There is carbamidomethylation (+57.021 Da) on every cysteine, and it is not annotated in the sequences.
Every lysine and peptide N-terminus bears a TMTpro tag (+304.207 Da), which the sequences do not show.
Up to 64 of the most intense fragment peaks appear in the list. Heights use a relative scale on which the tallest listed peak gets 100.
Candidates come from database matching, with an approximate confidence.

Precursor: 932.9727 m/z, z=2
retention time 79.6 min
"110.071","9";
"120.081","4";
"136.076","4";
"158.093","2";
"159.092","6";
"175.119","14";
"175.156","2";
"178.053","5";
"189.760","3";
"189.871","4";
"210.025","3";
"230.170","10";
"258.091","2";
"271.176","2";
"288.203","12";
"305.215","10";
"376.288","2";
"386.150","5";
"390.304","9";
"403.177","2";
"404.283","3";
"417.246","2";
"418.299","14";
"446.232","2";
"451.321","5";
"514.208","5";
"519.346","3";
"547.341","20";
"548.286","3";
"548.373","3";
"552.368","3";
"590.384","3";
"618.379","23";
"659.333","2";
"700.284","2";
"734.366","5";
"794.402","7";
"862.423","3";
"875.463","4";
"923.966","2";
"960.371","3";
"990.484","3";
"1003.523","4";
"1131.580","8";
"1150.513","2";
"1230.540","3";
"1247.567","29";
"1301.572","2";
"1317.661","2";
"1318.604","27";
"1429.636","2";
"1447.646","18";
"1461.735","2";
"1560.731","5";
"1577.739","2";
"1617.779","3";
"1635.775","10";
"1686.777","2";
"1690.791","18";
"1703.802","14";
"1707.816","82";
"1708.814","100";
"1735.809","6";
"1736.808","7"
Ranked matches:
1. LEAPCQQWMELR (prob. 0.99)
Calculated mass: 1863.9296 Da | Precursor mass error: +0.7 ppm | Explained intensity: 44% | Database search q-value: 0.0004 | Species: Mus musculus | Order not shown by the fragments: none
Identified fragments: 175.12 y1, 288.20 y2, 417.25 y3, 548.29 y4, 734.37 y5, 862.42 y6, 990.48 y7, 1150.51 y8, 1247.57 y9, 1318.60 y10, 1447.65 y11, 418.30 b1, 547.34 b2, 618.38 b3, 875.46 b5, 1003.52 b6, 1131.58 b7, 1317.66 b8, 1577.74 b10, 158.09 y1-NH3, 271.18 y2-NH3, 1230.54 y9-NH3, 1301.57 y10-NH3, 1429.64 y11-H2O, 390.30 a1, 519.35 a2, 590.38 a3, 923.97 p-H2O^2, 258.09 PC internal, 386.15 PCQ internal, 514.21 PCQQ internal, 700.28 PCQQW internal, 159.09 imm W, 305.22 intact tag

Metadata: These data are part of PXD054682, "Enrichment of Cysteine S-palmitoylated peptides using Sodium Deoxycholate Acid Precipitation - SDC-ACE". The study's record names Acyrthosiphon pisum and Mus musculus. Experimental condition: material: tissue membrane protein fraction (pooled TMT mix of six tissues); tmt channels: kidney, heart, brain, liver, brown adipose tissue, white adipose tissue (2 replicates each), tissue mixture; extract: SDC-ACE enriched de-palmitoylated peptides; method: TMTpro labelling, high pH RP fractionation, Orbitrap Exploris 480, HCD; fraction: high pH fraction 04. Peptides were generated by digestion with trypsin. Spectra were acquired by HCD fragmentation.